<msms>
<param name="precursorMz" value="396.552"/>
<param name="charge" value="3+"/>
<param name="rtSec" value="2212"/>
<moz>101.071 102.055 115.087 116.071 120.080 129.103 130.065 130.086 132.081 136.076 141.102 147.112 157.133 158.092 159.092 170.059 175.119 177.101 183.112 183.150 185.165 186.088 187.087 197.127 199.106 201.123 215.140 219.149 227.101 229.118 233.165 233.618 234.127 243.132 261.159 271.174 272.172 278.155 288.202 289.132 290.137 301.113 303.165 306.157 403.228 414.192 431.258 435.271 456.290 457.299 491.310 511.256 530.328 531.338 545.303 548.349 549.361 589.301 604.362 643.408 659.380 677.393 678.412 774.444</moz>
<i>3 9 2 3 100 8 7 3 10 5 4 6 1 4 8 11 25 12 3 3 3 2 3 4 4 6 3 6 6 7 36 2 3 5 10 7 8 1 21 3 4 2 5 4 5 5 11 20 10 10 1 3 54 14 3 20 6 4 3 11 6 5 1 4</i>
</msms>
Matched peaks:
175.12	y1
288.20	y2
435.27	y3
548.35	y4
677.39	y5
774.44	y6
229.12	b2
414.19	b4
511.26	b5
158.09	y1-NH3
271.17	y2-NH3
531.34	y4-NH3
659.38	y5-H2O
201.12	a2
186.09	int GQ
199.11	int PE-CO
215.14	int EL-CO
227.10	int PE
233.17	int LF-CO
243.13	int EL
261.16	int LF
301.11	int DGQ
101.07	immonium Q
102.06	immonium E
120.08	immonium F
Potential peptides:
1. LDGQPELFIR - confident
Molecular formula: C54H86N14O16; Explained intensity: 57%; Bonds covered: 7 of 9; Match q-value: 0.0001; Observed mass: 1186.634 Da; Residues whose order the peaks leave open: L1-D2, G3-Q4

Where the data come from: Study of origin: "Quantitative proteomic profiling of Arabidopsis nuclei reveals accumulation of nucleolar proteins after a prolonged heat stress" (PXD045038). The sample was obtained from Arabidopsis thaliana. Recorded for this sample: strain: Col-0; material: seedling nuclei; time: 15-day-old seedlings; medium: MS medium with 1% sucrose; extract: nuclear protein extract. Proteins were subjected to digestion with trypsin. MS used: Q Exactive Plus.